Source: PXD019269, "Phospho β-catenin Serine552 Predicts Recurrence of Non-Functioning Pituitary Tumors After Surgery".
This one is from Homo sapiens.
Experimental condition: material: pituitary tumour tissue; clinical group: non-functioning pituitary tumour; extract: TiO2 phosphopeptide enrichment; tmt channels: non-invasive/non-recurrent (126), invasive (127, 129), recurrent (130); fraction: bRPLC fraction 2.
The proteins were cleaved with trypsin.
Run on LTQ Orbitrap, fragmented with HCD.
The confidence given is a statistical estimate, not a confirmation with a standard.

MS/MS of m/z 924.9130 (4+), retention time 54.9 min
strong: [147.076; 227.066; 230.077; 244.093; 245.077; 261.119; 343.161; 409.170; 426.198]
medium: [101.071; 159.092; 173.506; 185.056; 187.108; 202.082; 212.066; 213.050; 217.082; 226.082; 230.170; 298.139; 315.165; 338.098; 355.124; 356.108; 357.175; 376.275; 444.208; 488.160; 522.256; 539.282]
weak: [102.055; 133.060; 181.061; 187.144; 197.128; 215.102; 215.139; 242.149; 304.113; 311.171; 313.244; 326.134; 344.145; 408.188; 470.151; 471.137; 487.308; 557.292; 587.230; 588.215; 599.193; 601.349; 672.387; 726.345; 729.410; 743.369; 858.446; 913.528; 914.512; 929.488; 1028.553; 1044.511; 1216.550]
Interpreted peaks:
101.07: immonium Q
102.06: immonium E
147.08: y1+
159.09: immonium W
187.11: int(DV-CO)
187.14: int(LT-CO)
197.13: int(LT-H2O)
202.08: a2+
212.07: b2-H2O+
213.05: b2-NH3+
215.10: int(DV)
215.14: int(LT)
217.08: int(ED-CO)
227.07: int(ED-H2O)
230.08: b2+
230.17: tag ion
242.15: int(LQ)
244.09: y2-NH3+
245.08: int(ED)
261.12: y2+
304.11: int(TSD)
315.17: a3+
326.13: b3-NH3+
343.16: b3+
344.15: int(DVE)
357.18: int(LQD)
426.20: b4-H2O+
444.21: b4+
487.31: int(K[TMT6plex]E)
488.16: y4-NH3+
539.28: b5-H2O+
557.29: b5+
601.35: int(NK[TMT6plex]E)
672.39: int(NK[TMT6plex]EA)
726.35: b6-NH3+
729.41: int(EQNK[TMT6plex])
743.37: b6+
Rank 1: DNLTLWTSDM[Oxidation]QGDGEEQNK[TMT6plex]EALQDVEDENQ - weak
Neutral mass: 3695.623 Da